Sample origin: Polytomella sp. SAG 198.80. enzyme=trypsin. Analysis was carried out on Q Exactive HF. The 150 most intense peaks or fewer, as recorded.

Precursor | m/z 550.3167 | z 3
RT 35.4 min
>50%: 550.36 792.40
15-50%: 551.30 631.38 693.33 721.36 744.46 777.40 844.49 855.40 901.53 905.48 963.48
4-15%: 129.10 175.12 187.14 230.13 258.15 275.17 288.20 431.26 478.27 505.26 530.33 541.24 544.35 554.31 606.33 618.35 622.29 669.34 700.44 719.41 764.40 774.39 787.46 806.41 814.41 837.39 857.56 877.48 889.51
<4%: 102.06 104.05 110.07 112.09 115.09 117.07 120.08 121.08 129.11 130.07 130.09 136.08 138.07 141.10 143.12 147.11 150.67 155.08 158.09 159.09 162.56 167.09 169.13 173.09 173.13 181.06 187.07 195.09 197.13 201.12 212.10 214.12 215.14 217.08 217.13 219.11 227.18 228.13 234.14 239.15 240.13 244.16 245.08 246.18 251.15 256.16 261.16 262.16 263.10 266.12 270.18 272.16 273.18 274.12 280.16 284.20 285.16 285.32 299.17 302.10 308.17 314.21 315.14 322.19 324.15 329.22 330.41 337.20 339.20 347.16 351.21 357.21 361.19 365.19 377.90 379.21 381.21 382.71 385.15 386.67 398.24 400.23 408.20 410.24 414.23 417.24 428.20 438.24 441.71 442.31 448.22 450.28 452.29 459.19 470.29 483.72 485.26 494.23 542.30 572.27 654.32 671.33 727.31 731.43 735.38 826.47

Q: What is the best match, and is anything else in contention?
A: VAGHLQDALLSLGVQK
Conf.: 0.99

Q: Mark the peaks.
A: 110.07 (immonium H), 129.10 (y1-H2O), 130.09 (y1-NH3), 143.12 (a2), 147.11 (y1), 167.09 (internal GH-CO), 173.13 (internal LS-CO), 187.07 (internal DA), 195.09 (internal GH), 201.12 (internal LS), 227.18 (internal LL), 228.13 (b3), 251.15 (internal HL), 258.15 (y2-NH3), 266.12 (internal AGH), 270.18 (internal LGV), 275.17 (y2), 285.16 (internal GVQ), 314.21 (internal LLS), 337.20 (a4), 357.21 (y3-NH3), 361.19 (b7^2), 365.19 (b4), 379.21 (internal HLQ), 398.24 (internal LGVQ), 414.23 (y4-NH3), 431.26 (y4), 450.28 (a5), 478.27 (b5), 544.35 (y5), 606.33 (b6), 631.38 (y6), 721.36 (b7), 744.46 (y7), 764.40 (a8), 774.39 (b8-H2O), 792.40 (b8), 857.56 (y8), 877.48 (a9), 905.48 (b9)

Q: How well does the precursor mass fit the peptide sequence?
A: Calc. m/z 550.3175, error -1.5 ppm.

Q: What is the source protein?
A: Group 1 truncated hemoglobin (PPAR00522_LOCUS21162, A0A7S0VKG0, Polytomella parva), residues 236 to 251.